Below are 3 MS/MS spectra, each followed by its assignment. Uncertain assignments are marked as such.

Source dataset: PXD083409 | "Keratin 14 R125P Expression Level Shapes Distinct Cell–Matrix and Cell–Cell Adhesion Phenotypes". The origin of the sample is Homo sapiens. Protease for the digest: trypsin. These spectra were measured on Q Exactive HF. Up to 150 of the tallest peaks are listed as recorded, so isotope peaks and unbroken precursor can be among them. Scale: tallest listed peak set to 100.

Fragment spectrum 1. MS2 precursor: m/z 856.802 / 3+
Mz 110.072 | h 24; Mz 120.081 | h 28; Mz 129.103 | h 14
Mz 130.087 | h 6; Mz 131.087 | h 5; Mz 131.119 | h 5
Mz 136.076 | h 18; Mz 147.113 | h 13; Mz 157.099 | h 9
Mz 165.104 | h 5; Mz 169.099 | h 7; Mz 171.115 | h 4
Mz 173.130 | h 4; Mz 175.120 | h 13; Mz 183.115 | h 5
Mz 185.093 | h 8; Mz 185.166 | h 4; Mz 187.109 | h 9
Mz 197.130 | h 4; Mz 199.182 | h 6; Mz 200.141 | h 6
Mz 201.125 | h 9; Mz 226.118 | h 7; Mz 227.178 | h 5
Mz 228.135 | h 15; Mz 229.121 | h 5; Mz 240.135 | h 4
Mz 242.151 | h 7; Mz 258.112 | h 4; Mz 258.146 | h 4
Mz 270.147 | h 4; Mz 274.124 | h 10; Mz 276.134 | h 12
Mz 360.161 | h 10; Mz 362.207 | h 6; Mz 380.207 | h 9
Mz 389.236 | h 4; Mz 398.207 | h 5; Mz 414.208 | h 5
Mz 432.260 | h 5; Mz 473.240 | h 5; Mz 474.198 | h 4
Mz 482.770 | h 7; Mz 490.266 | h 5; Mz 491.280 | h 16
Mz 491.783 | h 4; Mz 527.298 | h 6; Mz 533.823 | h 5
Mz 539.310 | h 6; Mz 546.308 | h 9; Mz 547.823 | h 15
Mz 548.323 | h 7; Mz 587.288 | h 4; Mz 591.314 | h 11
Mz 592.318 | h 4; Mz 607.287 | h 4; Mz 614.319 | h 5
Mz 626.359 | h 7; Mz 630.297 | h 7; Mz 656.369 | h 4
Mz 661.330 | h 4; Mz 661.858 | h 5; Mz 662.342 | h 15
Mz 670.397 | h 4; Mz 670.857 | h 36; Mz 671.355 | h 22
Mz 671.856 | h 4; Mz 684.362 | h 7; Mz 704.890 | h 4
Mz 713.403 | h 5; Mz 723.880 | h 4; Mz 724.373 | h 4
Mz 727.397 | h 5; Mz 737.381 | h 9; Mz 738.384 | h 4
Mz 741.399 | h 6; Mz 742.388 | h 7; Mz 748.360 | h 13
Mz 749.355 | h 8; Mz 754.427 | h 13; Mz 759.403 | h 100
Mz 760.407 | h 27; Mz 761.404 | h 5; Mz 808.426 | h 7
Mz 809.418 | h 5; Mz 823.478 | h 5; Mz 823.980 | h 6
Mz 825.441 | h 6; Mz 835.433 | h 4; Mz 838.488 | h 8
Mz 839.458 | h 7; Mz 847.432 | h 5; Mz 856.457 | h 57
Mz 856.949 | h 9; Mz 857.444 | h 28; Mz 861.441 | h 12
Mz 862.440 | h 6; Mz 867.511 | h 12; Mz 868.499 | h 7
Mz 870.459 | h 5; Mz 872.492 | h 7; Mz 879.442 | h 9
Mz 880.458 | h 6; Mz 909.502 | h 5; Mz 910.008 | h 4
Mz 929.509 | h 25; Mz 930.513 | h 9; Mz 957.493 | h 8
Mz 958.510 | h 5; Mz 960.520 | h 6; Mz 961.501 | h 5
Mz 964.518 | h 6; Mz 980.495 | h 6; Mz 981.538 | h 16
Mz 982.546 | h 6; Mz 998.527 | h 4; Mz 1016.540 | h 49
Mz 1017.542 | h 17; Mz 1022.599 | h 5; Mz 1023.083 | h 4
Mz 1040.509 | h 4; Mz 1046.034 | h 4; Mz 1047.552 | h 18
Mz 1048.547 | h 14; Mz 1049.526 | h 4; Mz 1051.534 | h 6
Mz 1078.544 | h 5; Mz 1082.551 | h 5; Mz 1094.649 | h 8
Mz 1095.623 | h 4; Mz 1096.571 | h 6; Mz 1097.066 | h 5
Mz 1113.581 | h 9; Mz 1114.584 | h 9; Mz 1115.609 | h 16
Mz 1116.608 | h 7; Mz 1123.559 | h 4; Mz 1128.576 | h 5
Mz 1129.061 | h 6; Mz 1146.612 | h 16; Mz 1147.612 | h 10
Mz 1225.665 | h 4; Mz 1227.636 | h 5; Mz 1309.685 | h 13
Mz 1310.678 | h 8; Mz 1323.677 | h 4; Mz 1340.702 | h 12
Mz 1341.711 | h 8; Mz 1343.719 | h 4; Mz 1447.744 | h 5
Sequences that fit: {"LNGGK[+57.0215]VQLNLMDLVSGIPATQSQK": "75%"}
Peak assignments: 147.113 = y1 | 362.207 = y3 | 490.266 = y4 | 591.314 = y5 | 662.342 = y6 | 759.403 = y7 | 380.207 = y7²⁺ | 872.492 = y8 | 929.509 = y9 | 1016.540 = y10 | 1115.609 = y11 | 1343.719 = y13 | 228.135 = b2 | 527.298 = b5 | 626.359 = b6 | 754.427 = b7 | 867.511 = b8 | 981.538 = b9 | 491.280 = b9²⁺ | 1094.649 = b10 | 547.823 = b10²⁺ | 1225.665 = b11 | 1340.702 = b12 | 670.857 = b12²⁺ | 727.397 = b13²⁺ | 129.103 = y1-H2O | 130.087 = y1-NH3 | 258.146 = y2-NH3 | 473.240 = y4-NH3 | 741.399 = y7-H2O | 742.388 = y7-NH3 | 998.527 = y10-H2O | 964.518 = b9-NH3 | 482.770 = b9-NH3²⁺ | 539.310 = b10-NH3²⁺ | 1323.677 = b12-NH3 | 661.858 = b12-H2O²⁺ | 200.141 = a2 | 169.099 = internal PA | 171.115 = internal GI | 187.109 = internal VS | 201.125 = internal DL-CO | 229.121 = internal DL | 242.151 = internal QL | 270.147 = internal PAT | 360.161 = internal LMD | 398.207 = internal PATQ | 491.783 = b9²⁺ 13C | 548.323 = b10²⁺ 13C | 592.318 = y5 13C | 671.355 = b12²⁺ 13C | 671.856 = b12²⁺ 13C2 | 760.407 = y7 13C | 761.404 = y7 13C2 | 930.513 = y9 13C | 982.546 = b9 13C | 1017.542 = y10 13C | 1116.608 = y11 13C | 1341.711 = b12 13C

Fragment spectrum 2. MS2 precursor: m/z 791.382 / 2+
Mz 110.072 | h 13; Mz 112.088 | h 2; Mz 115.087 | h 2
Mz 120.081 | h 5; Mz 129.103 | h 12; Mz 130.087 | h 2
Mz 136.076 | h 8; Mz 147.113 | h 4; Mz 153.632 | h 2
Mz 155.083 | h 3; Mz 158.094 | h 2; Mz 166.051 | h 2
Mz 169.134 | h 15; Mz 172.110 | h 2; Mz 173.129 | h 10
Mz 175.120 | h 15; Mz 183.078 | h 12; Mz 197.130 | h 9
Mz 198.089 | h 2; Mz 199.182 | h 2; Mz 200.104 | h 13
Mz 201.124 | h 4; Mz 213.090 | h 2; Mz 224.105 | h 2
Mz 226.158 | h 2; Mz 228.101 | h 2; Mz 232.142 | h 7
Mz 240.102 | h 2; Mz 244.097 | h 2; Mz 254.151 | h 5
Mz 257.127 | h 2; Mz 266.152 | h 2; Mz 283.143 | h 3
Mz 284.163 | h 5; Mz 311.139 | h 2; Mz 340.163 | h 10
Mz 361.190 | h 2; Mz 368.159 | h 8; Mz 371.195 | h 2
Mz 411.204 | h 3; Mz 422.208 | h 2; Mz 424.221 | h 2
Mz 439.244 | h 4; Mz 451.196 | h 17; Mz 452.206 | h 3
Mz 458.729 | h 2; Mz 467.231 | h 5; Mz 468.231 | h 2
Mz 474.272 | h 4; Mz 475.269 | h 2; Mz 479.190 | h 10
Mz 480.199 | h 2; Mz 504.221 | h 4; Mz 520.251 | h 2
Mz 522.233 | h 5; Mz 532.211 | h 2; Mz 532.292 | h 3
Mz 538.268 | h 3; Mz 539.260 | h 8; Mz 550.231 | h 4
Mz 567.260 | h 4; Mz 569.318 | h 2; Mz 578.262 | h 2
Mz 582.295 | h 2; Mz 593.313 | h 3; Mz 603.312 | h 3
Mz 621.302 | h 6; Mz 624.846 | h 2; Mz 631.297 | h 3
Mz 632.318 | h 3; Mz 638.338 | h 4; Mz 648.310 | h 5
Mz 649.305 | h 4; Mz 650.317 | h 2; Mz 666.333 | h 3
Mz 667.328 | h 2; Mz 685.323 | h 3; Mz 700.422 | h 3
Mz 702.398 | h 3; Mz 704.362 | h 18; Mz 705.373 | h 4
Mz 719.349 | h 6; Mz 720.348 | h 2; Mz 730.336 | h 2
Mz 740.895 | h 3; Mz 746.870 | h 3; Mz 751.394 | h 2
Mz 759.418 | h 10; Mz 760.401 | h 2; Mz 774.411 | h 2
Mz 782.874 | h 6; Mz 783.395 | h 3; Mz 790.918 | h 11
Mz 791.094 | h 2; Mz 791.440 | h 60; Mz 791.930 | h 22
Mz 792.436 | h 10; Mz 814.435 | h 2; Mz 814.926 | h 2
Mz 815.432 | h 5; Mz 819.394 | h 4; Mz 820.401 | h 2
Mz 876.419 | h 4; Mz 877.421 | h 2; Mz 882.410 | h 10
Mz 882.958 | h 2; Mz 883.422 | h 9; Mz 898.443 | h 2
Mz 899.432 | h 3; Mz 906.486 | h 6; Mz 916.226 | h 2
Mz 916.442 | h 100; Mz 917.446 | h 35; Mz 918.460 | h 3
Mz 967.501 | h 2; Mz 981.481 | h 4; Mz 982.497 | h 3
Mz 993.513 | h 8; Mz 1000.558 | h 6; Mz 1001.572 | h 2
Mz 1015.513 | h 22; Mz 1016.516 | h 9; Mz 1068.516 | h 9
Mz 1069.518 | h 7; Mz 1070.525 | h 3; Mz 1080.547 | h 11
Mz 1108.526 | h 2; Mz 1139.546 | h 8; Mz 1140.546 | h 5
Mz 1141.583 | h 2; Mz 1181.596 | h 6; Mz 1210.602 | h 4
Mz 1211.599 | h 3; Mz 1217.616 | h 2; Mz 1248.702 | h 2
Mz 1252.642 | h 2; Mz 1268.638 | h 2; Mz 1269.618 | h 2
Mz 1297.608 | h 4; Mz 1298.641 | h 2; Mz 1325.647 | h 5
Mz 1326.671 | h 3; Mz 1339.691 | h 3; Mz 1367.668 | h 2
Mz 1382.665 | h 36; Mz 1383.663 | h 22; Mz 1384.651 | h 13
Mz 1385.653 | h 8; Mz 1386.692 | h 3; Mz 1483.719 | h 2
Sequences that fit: {"AQGGD[-18.0106]GVVPDTELEGR": "85%"}
Peak assignments: 175.120 = y1 | 232.142 = y2 | 361.190 = y3 | 474.272 = y4 | 603.312 = y5 | 704.362 = y6 | 819.394 = y7 | 916.442 = y8 | 458.729 = y8²⁺ | 1015.513 = y9 | 1268.638 = y12 | 1325.647 = y13 | 1382.665 = y14 | 200.104 = b2 | 257.127 = b3 | 567.260 = b7 | 666.333 = b8 | 158.094 = y1-NH3 | 898.443 = y8-H2O | 746.870 = y15-H2O²⁺ | 183.078 = b2-NH3 | 240.102 = b3-NH3 | 550.231 = b7-NH3 | 648.310 = b8-H2O | 172.110 = a2 | 539.260 = a7 | 782.874 = parent-NH3²⁺ | 169.134 = internal VP-CO | 197.130 = internal VP | 213.090 = internal PD | 311.139 = internal GD[-18.0106]GV | 112.088 = Imm-R-NH3 | 820.401 = y7 13C | 917.446 = y8 13C | 1016.516 = y9 13C | 1383.663 = y14 13C

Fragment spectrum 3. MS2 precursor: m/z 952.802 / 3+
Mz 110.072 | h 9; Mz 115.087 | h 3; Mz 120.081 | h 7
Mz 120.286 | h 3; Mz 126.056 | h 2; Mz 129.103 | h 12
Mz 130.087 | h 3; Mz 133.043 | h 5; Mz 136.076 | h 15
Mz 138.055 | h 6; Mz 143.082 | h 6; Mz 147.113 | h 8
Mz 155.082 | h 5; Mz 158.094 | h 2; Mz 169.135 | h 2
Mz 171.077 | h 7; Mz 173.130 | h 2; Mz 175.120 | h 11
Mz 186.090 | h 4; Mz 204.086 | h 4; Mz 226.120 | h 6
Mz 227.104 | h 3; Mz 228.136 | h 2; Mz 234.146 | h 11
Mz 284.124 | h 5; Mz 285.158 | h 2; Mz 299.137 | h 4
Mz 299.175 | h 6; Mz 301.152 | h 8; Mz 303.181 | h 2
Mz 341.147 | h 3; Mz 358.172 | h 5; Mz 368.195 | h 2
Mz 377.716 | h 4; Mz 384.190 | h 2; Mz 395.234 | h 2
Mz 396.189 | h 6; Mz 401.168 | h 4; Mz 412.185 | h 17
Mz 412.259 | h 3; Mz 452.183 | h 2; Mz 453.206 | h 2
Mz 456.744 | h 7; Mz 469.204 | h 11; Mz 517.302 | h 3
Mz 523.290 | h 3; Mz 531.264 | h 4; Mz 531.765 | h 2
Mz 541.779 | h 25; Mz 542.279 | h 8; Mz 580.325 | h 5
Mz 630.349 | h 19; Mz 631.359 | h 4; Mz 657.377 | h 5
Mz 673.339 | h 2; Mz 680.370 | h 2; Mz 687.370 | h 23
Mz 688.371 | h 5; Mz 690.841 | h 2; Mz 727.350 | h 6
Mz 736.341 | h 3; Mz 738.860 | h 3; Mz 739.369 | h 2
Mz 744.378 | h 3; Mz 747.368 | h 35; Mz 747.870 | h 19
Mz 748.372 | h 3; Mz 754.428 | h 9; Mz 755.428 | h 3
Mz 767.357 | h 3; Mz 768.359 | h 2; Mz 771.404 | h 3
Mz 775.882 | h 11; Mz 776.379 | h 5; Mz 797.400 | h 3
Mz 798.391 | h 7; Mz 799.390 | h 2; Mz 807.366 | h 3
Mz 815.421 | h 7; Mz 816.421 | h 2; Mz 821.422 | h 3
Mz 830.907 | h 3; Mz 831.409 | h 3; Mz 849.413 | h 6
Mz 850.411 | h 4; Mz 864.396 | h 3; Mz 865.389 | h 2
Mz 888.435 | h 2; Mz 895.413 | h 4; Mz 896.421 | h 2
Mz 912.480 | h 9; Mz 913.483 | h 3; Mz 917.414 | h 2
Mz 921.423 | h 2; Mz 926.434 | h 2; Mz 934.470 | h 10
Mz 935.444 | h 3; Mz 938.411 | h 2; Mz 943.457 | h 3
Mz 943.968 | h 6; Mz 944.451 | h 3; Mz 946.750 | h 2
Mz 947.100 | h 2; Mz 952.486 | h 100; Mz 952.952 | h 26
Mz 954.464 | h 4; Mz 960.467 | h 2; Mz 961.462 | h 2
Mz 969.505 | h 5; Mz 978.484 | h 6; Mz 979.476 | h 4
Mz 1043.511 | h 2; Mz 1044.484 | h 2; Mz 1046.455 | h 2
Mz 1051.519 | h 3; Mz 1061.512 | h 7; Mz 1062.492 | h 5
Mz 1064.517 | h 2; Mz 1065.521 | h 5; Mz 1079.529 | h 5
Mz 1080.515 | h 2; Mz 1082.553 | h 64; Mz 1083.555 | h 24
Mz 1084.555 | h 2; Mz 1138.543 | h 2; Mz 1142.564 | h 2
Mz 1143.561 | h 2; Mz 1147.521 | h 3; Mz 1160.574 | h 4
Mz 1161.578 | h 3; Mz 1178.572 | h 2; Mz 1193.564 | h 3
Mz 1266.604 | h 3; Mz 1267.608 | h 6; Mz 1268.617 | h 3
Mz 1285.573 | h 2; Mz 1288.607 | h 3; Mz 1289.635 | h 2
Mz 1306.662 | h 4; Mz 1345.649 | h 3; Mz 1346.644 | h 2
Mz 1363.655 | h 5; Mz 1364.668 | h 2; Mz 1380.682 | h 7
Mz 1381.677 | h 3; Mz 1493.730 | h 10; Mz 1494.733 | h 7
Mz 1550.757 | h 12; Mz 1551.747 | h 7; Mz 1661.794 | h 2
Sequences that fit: {"QGLLQGM[+15.9949]AYTVQGP[+15.9949]P[+15.9949]GQP[+15.9949]GPQGP[+15.9949]P[+15.9949]GISK": "75%"}
Peak assignments: 147.113 = y1 | 234.146 = y2 | 517.302 = y5 | 630.349 = y6 | 687.370 = y7 | 912.480 = y9 | 456.744 = y9²⁺ | 969.505 = y10 | 1082.553 = y11 | 541.779 = y11²⁺ | 1380.682 = y14 | 690.841 = y14²⁺ | 1493.730 = y15 | 747.368 = y15²⁺ | 1550.757 = y16 | 775.882 = y16²⁺ | 186.090 = b2 | 299.175 = b3 | 412.259 = b4 | 744.378 = b7 | 815.421 = b8 | 978.484 = b9 | 1079.529 = b10 | 1178.572 = b11 | 1306.662 = b12 | 1363.655 = b13 | 129.103 = y1-H2O | 130.087 = y1-NH3 | 1065.521 = y11-NH3 | 1193.564 = y12-NH3 | 738.860 = y15-NH3²⁺ | 767.357 = y16-NH3²⁺ | 1661.794 = y17-NH3 | 830.907 = y17-H2O²⁺ | 831.409 = y17-NH3²⁺ | 395.234 = b4-NH3 | 523.290 = b5-NH3 | 727.350 = b7-NH3 | 797.400 = b8-H2O | 798.391 = b8-NH3 | 960.467 = b9-H2O | 961.462 = b9-NH3 | 1061.512 = b10-H2O | 1062.492 = b10-NH3 | 1160.574 = b11-H2O | 1289.635 = b12-NH3 | 1345.649 = b13-H2O | 158.094 = a2 | 143.082 = internal GP[+15.9949]-CO | 155.082 = internal GP | 171.077 = internal GP[+15.9949] | 226.120 = internal PQ | 227.104 = internal P[+15.9949]P[+15.9949] | 228.136 = internal VQ | 284.124 = internal GP[+15.9949]P[+15.9949] | 285.158 = internal VQG | 299.137 = internal QGP[+15.9949] | 341.147 = internal GP[+15.9949]P[+15.9949]G | 396.189 = internal QP[+15.9949]GP | 412.185 = internal QGP[+15.9949]P[+15.9949] | 469.204 = internal P[+15.9949]GQP[+15.9949]G | 136.076 = Imm-Y | 542.279 = y11²⁺ 13C | 688.371 = y7 13C | 747.870 = y15²⁺ 13C | 748.372 = y15²⁺ 13C2 | 776.379 = y16²⁺ 13C | 799.390 = b8-NH3 13C | 816.421 = b8 13C | 913.483 = y9 13C | 1083.555 = y11 13C | 1084.555 = y11 13C2 | 1161.578 = b11-H2O 13C | 1346.644 = b13-H2O 13C | 1364.668 = b13 13C | 1381.677 = y14 13C | 1494.733 = y15 13C